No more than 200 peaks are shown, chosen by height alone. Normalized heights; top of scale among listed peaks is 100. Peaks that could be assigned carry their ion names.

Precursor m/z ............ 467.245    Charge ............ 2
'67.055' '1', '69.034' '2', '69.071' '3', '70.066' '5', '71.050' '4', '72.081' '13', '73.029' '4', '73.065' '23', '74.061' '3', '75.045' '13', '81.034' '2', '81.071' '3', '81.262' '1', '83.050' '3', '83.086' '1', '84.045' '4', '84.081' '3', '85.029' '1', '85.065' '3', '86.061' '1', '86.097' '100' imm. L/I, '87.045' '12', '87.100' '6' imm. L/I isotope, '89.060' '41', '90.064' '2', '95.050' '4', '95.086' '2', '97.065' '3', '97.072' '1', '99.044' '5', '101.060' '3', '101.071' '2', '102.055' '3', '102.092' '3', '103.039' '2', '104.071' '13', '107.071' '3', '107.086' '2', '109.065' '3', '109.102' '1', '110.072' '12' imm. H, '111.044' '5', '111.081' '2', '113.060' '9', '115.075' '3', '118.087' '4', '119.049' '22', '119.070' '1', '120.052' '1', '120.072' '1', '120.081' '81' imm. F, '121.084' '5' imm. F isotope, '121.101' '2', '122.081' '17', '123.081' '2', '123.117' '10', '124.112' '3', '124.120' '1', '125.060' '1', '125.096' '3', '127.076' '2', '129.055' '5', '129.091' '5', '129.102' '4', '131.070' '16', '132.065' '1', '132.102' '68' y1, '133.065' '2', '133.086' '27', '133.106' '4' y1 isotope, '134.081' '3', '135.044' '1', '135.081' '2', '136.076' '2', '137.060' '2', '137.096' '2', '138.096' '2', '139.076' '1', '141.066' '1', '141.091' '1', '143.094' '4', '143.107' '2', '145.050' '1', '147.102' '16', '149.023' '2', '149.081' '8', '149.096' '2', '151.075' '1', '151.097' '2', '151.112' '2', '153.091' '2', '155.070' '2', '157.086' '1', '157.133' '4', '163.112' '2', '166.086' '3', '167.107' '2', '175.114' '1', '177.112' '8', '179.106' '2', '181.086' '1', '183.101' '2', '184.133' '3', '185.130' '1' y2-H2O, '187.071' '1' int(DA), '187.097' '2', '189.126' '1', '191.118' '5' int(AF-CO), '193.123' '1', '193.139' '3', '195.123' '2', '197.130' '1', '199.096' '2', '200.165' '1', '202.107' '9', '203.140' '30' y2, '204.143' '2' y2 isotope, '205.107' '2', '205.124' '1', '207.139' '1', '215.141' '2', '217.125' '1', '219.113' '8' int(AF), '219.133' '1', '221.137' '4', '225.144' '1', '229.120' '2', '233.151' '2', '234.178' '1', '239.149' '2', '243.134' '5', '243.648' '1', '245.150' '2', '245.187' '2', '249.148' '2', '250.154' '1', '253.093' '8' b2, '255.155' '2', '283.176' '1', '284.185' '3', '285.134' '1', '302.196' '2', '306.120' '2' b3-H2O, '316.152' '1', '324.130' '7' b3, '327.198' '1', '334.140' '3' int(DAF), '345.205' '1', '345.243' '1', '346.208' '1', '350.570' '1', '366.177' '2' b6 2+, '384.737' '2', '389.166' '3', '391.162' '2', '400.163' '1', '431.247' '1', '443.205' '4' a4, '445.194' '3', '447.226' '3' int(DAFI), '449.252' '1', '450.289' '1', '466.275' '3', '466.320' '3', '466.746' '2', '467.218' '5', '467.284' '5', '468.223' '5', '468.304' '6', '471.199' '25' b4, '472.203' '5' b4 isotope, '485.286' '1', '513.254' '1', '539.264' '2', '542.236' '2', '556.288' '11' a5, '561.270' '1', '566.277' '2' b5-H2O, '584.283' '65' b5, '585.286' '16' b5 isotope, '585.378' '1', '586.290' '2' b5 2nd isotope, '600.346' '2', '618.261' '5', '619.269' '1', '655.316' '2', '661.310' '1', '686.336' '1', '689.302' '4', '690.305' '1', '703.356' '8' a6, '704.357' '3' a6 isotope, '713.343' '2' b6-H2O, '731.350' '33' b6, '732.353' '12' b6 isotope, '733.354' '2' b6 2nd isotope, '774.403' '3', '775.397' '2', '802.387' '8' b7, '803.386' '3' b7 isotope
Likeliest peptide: HDAFIFAL
P(correct): 98%
Molecular formula: C46H64N10O11
Theoretical neutral mass: 932.4756 Da
Explained intensity: 49%
Cleavages seen: 6 of 7
Species: Homo sapiens
Measured neutral mass: 932.475 Da
Residues the ladder does not order: H1-D2

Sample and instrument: The sample was prepared from Homo sapiens. Conditions of this sample: strain: HMy2.C1R transfected with HLA-B*40:02; material: B lymphoblastoid cells; extract: HLA class I-bound peptides (W6/32 immunoaffinity, acid elution). Note that the peptides were measured with no protease digestion. Which instrument and fragmentation? Q Exactive and HCD.